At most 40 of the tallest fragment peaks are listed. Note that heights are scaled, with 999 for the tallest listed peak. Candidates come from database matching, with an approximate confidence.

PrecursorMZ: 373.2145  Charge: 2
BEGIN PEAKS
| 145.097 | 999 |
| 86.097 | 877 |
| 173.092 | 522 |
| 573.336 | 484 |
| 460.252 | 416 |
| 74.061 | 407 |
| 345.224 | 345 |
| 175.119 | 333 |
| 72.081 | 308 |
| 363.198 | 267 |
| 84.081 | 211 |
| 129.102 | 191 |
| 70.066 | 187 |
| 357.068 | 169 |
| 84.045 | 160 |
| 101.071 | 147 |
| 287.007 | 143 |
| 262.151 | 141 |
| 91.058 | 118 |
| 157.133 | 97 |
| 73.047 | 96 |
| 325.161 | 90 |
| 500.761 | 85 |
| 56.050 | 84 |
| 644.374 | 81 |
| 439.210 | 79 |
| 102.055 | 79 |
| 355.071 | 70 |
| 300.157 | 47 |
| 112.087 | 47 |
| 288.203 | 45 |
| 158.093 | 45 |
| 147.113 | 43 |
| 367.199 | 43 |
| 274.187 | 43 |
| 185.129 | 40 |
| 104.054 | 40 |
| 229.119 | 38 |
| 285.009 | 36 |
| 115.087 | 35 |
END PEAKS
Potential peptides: {"TALDAVR": "99%"}
Molecular formula: C31H56N10O11 | Monoisotopic mass: 744.4130 Da | Error: +1.9 ppm | Backbone bonds with an ion: 6 of 6 | From protein: Pyochelin synthetase PchF (pchF, Q9HWG4) | Organism: Pseudomonas aeruginosa
Annotation: 72.081 (V immonium) | 74.061 (a1) | 86.097 (L/I immonium) | 112.087 (R-NH3 immonium) | 145.097 (a2) | 157.133 (internal AL-CO) | 158.093 (y1-NH3) | 173.092 (b2) | 175.119 (y1) | 185.129 (internal AL) | 229.119 (internal LD) | 274.187 (y2) | 300.157 (internal ALD) | 345.224 (y3) | 460.252 (y4) | 573.336 (y5) | 644.374 (y6)

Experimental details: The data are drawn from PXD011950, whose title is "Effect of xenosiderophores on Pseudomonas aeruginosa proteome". The sample under study is from Pseudomonas aeruginosa PAO1. Conditions of this sample: strain: PAO1; material: cell lysate; medium: iron-starvation medium. Digested with trypsin. The instrument used was Q Exactive.